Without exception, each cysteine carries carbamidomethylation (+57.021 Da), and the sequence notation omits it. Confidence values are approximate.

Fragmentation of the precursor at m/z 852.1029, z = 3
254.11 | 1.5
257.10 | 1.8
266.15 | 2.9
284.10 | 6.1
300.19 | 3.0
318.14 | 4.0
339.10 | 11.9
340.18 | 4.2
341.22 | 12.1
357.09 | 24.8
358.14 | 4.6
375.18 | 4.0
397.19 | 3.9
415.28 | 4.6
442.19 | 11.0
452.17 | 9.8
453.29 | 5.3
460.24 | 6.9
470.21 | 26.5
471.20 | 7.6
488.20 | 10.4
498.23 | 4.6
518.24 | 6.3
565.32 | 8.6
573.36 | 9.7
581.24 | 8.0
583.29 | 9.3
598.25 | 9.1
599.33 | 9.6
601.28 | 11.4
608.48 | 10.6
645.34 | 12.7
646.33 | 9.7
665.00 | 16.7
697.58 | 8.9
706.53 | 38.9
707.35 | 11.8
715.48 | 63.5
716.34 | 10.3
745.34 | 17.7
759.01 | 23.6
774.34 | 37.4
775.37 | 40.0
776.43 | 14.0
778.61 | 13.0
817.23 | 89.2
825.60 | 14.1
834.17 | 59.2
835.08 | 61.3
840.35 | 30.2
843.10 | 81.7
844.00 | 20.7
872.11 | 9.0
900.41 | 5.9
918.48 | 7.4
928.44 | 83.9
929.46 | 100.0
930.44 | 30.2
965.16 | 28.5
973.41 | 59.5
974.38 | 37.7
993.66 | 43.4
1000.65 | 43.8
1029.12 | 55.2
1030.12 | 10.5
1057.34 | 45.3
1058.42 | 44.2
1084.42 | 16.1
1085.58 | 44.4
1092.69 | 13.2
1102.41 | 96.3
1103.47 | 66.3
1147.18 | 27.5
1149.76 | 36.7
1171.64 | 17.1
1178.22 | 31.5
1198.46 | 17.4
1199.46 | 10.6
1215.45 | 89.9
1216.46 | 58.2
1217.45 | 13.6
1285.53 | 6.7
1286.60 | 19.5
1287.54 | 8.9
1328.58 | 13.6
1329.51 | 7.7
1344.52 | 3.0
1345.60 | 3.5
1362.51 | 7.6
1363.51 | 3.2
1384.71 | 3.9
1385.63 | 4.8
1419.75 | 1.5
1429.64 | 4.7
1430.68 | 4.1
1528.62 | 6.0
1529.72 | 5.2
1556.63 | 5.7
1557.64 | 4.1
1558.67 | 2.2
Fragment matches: nothing assigned
Proposed sequence: unknown

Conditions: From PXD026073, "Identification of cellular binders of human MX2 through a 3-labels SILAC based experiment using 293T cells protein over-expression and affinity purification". Species: Homo sapiens. Conditions of this sample: strain: 293T; material: cell lysate; extract: streptavidin affinity purification. Digestion: trypsin. Recorded on LTQ Orbitrap Velos. Low-resolution MS/MS; allow 0.5 m/z on fragment masses.